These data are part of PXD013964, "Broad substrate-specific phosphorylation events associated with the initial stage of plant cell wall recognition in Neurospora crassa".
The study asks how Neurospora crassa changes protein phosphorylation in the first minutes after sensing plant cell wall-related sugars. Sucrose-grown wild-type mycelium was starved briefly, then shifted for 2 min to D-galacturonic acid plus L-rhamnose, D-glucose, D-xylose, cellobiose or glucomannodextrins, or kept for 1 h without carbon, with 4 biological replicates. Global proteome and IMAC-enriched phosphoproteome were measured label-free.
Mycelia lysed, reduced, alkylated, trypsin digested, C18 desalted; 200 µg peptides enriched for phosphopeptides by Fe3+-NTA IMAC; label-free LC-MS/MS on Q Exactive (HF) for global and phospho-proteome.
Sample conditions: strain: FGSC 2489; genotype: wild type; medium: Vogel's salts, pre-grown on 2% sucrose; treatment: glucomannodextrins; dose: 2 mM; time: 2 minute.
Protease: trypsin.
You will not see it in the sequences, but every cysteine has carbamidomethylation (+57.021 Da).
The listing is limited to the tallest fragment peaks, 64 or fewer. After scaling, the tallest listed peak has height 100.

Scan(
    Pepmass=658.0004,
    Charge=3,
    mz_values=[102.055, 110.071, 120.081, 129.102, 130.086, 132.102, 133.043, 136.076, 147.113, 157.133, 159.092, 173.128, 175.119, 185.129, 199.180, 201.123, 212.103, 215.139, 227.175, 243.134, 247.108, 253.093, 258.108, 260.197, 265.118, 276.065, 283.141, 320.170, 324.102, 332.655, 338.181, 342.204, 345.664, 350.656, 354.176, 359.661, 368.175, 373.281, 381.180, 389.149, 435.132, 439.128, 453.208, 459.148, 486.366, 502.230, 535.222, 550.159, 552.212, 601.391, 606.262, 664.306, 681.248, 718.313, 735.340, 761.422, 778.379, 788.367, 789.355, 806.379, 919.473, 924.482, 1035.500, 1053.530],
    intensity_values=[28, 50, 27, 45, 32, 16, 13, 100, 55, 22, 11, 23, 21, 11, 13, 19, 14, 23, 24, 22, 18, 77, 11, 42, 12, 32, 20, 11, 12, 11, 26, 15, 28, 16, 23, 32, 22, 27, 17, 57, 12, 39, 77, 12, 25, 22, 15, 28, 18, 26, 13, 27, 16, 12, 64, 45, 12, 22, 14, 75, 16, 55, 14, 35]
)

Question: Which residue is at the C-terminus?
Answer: Lysine, K.

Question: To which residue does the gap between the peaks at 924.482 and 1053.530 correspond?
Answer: Subtraction gives 129.048, which matches the residue mass of glutamate (E) (129.043).

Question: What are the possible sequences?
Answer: SIHDPNAALEYCDLLLK, probability 99%

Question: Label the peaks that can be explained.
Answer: 102.055: Imm-E, 110.071: Imm-H, 129.102: y(1)-H2O, 130.086: y(1)-NH3, 133.043: Imm-C(cam), 136.076: Imm-Y, 147.113: y(1), 157.133: internal AL-CO, 173.128: a(2), 185.129: internal AL, 199.180: internal LL-CO, 201.123: b(2), 212.103: internal PN, 215.139: internal LE-CO, 227.175: internal LL, 243.134: internal LE, 253.093: internal HD, 260.197: y(2), 276.065: internal CD, 283.141: internal PNA, 320.170: b(3)-H2O, 324.102: internal YC, 332.655: b(6) 2+, 338.181: b(3), 342.204: internal DLL, 354.176: internal PNAA, 359.661: b(7)-NH3 2+, 368.175: b(7) 2+, 373.281: y(3), 389.149: internal CDL, 439.128: internal YCD, 453.208: b(4), 486.366: y(4), 502.230: internal CDLL, 552.212: internal YCDL, 601.391: y(5), 664.306: b(6), 718.313: b(7)-NH3, 735.340: b(7), 761.422: y(6), 778.379: a(8), 788.367: b(8)-H2O, 789.355: b(8)-NH3, 806.379: b(8), 919.473: b(9), 924.482: y(7), 1053.530: y(8)

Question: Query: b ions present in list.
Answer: b2, b3, b4, b6, b7, b8 and b9.

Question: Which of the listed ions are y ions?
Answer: y1, y2, y3, y4, y5, y6, y7 and y8.

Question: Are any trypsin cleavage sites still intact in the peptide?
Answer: No.